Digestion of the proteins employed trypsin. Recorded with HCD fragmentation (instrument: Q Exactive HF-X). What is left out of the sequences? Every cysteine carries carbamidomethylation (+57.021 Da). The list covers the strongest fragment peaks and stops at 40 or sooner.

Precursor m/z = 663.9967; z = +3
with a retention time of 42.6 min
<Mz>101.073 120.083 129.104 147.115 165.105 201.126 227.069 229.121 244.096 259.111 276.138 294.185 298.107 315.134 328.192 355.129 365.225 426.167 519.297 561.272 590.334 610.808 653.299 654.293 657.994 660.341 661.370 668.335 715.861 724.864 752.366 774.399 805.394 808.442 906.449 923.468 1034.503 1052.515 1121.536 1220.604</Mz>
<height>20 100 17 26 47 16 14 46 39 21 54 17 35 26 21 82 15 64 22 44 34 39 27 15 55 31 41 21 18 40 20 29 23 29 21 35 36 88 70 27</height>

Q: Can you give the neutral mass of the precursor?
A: 1988.968 Da [(m/z − 1.00728) × 3].

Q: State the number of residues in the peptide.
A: Number of residues: 20.

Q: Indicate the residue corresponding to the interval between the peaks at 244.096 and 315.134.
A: The separation is 71.038, consistent with alanine (A) at residue mass 71.037.

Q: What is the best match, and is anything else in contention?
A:
1. QDAGAVEVVSGATHSSEAFK, probability 99%

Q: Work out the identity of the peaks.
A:
imm. F	120.083
b4-NH3	355.129
y11	1121.536
b5-NH3	426.167
p-H2O³⁺	657.994
internal VE	229.121
y11²⁺	561.272
y14²⁺	724.864
y12²⁺	610.808
b2	244.096
y10	1034.503
b3-NH3	298.107
y13²⁺	660.341
y15²⁺	774.399
y12	1220.604
b7-H2O	653.299
y1	147.115
b3	315.134
y7	805.394
internal VEV	328.192
y6	668.335
y8	906.449
b8-H2O	752.366
a1	101.073
y14-H2O²⁺	715.861
y1-H2O	129.104
y2	294.185
internal VE-CO	201.126
y3	365.225
b2-NH3	227.069
Probably mixed in: FQEDFAAAATTR (2+, m/z 664.33): b2 276.138, y5 519.297, y6 590.334, y7 661.370, y8 808.442, y9 923.468, y10 1052.515